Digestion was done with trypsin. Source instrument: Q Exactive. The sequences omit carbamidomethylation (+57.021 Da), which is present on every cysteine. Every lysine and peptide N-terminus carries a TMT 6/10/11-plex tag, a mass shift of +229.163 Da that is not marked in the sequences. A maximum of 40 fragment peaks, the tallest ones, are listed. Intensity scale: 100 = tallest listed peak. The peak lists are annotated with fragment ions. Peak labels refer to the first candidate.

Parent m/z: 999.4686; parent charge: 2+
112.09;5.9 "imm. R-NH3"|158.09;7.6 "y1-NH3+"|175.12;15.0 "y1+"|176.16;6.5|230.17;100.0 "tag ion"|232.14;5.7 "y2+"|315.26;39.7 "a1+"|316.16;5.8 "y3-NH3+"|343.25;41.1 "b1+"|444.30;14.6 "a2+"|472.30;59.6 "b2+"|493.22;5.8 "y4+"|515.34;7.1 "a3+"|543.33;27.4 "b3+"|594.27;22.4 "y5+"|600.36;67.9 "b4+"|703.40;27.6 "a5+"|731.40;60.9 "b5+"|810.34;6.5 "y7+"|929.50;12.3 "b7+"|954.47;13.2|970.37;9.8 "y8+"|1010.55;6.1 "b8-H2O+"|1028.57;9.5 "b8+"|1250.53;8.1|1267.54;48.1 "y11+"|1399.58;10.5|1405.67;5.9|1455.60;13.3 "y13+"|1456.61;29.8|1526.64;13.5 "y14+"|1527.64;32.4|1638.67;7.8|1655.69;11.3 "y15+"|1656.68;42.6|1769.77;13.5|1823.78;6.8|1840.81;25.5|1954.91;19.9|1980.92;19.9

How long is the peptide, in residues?
16 residues long.

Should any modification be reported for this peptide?
None.

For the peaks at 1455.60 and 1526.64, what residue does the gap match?
The two peaks differ by 71.04; this matches alanine (A), residue mass 71.04.

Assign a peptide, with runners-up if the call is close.
IEAGMPTVCSETCTGR
P(correct): 99%
Runners-up: nothing close